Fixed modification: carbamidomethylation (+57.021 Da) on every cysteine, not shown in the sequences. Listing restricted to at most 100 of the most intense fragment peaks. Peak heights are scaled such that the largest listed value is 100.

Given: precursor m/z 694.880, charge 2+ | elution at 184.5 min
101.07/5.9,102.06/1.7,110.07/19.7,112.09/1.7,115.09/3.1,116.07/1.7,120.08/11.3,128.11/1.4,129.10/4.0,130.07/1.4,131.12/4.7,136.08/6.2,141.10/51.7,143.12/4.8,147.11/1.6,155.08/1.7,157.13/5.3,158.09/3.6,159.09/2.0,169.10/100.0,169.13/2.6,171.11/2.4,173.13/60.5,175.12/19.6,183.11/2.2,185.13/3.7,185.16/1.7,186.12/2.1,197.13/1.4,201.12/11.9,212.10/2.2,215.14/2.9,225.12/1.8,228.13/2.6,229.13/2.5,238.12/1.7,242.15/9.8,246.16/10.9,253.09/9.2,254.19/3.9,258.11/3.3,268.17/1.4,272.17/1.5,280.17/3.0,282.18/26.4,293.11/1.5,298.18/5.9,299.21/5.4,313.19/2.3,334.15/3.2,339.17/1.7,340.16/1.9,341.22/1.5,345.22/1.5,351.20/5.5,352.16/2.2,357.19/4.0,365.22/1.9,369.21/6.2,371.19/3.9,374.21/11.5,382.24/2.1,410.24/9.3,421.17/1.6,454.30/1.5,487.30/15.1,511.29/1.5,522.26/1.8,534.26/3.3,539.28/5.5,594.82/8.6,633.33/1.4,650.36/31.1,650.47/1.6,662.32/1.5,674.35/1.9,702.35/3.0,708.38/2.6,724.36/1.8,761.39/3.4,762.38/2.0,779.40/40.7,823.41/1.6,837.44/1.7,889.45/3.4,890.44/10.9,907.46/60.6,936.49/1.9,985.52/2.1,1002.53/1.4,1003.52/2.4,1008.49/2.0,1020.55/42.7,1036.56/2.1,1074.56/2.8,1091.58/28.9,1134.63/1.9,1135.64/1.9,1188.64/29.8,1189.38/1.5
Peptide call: SLPALQEYLQAR
Match confidence: high
Chemical formula: C62H101N17O19
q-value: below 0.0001
Peaks accounted for: 101.07: imm(Q); 102.06: imm(E); 112.09: imm(R-NH3); 136.08: imm(Y); 141.10: int PA-CO; 157.13: int AL-CO; 158.09: y1-NH3; 169.10: int PA; 173.13: a2; 175.12: y1; 183.11: b2-H2O; 185.13: int AL; 201.12: b2; 229.13: y2-NH3; 242.15: int LQ; 246.16: y2; 258.11: int QE; 280.17: b3-H2O; 282.18: int LPA; 293.11: int EY; 298.18: b3; 313.19: int ALQ; 341.22: a4; 351.20: b4-H2O; 357.19: y3-NH3; 369.21: b4; 371.19: int LQE; 374.21: y3; 410.24: int PALQ; 421.17: int QEY; 487.30: y4; 534.26: int LQEY; 539.28: int PALQE; 594.82: y10++; 633.33: y5-NH3; 650.36: y5; 702.35: int PALQEY; 761.39: y6-H2O; 762.38: y6-NH3; 779.40: y6; 889.45: y7-H2O; 890.44: y7-NH3; 907.46: y7; 1002.53: y8-H2O; 1003.52: y8-NH3; 1020.55: y8; 1074.56: y9-NH3; 1091.58: y9; 1188.64: y10

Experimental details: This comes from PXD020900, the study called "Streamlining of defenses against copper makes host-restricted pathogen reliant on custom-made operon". Origin (species): Bordetella bronchiseptica. Experimental condition: material: cells; medium: Stainer-Scholte medium. Digestion protease: trypsin. MS/MS acquired on Q Exactive.